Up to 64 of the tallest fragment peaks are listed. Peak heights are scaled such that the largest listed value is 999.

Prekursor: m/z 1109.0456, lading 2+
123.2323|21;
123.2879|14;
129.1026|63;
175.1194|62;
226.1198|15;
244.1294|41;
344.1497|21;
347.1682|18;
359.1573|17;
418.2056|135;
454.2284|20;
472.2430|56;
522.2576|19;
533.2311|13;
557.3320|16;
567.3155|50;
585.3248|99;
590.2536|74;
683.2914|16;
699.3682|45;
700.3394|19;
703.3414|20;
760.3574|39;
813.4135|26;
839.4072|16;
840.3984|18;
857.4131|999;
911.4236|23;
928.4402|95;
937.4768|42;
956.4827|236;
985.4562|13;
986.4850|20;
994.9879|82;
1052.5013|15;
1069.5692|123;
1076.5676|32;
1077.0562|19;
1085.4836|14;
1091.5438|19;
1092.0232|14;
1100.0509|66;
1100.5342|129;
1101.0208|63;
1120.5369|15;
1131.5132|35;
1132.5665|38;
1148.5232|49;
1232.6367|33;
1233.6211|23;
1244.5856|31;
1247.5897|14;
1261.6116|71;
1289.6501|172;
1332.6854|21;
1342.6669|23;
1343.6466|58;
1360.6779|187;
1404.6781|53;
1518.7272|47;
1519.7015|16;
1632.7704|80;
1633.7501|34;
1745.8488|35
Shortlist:
* IDDKLNNDGYIVPGLGDAGDR (confidence 0.99)
Calculated monoisotopic mass: 2216.0709 Da
Bonds covered: 19 of 20
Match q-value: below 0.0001
Protein match: Uracil phosphoribosyltransferase (upp, Q6LZE9)
Protein positions: 193-213
Organism: Methanococcus maripaludis
Precursor neutral mass: 2216.077 Da
Matched peaks:
857.4131,y9
956.4827,y10
1360.6779,b12
1289.6501,y13
418.2056,y4
1100.5342,parent-NH3++
1069.5692,y11
585.3248,b5
928.4402,b8
994.9879,y19++
1632.7704,y16
590.2536,y6
1261.6116,b11
1100.0509,parent-H2O++
175.1194,y1
1343.6466,b12-NH3
472.2430,b4
1404.6781,y14
567.3155,b5-H2O
1148.5232,b10
1518.7272,y15
699.3682,b6
937.4768,y18++
244.1294,int. DK
760.3574,y8
1745.8488,y17
1232.6367,y12
1244.5856,b11-NH3
813.4135,b7
1233.6211,a11
1342.6669,b12-H2O
344.1497,b3
1332.6854,a12
986.4850,y19-NH3++
703.3414,y7
454.2284,b4-H2O
347.1682,y3
359.1573,int. DDK
839.4072,y9-H2O
557.3320,a5
1120.5369,a10
1052.5013,y20++
985.4562,b9
533.2311,y5

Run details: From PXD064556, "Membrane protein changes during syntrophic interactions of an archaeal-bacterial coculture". The study covers Nitratidesulfovibrio vulgaris str. Hildenborough and Methanococcus maripaludis S2. Enzyme used for proteolysis: trypsin. The spectra come from Orbitrap Exploris 480, and fragmentation was by HCD.